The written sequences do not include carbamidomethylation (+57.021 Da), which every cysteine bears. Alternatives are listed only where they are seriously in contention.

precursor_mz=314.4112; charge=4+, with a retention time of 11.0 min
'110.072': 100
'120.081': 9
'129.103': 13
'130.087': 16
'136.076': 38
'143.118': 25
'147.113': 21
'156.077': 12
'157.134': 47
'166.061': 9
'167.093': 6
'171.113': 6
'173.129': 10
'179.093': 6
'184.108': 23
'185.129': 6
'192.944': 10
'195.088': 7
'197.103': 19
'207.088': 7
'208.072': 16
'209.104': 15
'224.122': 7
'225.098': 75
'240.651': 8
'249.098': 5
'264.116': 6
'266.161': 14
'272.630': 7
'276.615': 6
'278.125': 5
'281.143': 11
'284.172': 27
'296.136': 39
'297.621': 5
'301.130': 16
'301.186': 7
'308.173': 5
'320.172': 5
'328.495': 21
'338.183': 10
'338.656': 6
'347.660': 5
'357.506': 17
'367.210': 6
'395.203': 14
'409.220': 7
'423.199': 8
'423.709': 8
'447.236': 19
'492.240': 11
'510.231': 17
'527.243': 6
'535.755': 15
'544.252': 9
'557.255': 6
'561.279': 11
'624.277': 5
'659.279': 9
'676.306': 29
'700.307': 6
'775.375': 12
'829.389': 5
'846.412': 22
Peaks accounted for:
y1	147.113
y2	284.172
y3	447.236
y3²⁺	224.122
y4	561.279
y4²⁺	281.143
y5	676.306
y5²⁺	338.656
y6	775.375
y7	846.412
y7²⁺	423.709
y8²⁺	492.240
y8³⁺	328.495
y9²⁺	535.755
y9³⁺	357.506
y10³⁺	395.203
b2	185.129
b4	409.220
y1-H2O	129.103
y1-NH3	130.087
y2-H2O	266.161
y4-NH3	544.252
y4-NH3²⁺	272.630
y5-NH3	659.279
y7-NH3	829.389
y9-NH3²⁺	527.243
a2	157.134
AV-CO internal	143.118
AV internal	171.113
SH-CO internal	197.103
SH-H2O internal	207.088
HA internal	209.104
SH internal	225.098
SHA-H2O internal	278.125
SHA internal	296.136
YH internal	301.130
HAV internal	308.173
LSH-H2O internal	320.172
LSH internal	338.183
HAVN[Deamidated] internal	423.199
imm(H)	110.072
imm(Y)	136.076
Candidate: ALSHAVN[Deamidated]NYHK
ID confidence: 0.98
PTMs: deamidation on N7
Formula: C55H83N17O17
Theoretical neutral mass: 1253.6153 Da
Precursor error: +0.3 ppm
Protein's organism: Homo sapiens
Order not shown by the fragments: none

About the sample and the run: Species sampled: Homo sapiens. Experimental condition: material: blood plasma. Fragmentation: HCD.